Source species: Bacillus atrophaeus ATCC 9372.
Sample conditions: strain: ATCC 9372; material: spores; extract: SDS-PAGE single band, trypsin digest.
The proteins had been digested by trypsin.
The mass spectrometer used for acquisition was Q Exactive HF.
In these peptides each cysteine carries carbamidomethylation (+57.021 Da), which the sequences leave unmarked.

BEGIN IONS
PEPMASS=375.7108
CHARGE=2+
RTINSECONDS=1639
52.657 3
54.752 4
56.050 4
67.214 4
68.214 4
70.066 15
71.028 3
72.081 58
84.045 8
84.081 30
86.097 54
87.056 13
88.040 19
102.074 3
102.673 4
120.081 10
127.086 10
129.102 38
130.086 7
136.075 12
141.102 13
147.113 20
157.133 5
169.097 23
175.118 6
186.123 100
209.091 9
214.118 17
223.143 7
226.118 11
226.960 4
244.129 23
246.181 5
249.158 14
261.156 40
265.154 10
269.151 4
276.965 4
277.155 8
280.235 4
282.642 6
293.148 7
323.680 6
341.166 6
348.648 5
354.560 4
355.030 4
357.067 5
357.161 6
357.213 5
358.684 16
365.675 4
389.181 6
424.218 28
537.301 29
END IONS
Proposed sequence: AAALNYK (0.30); or other (0.70)
Measured neutral mass: 749.407 Da
Explained peaks: immonium K-NH3 at 84.081, immonium L/I at 86.097, immonium N at 87.056, y1-H2O at 129.102, y1-NH3 at 130.086, immonium Y at 136.075, y1 at 147.113, a3 at 186.123, b3 at 214.118, y4^2 at 269.151, y2-NH3 at 293.148, y3 at 424.218, y4 at 537.301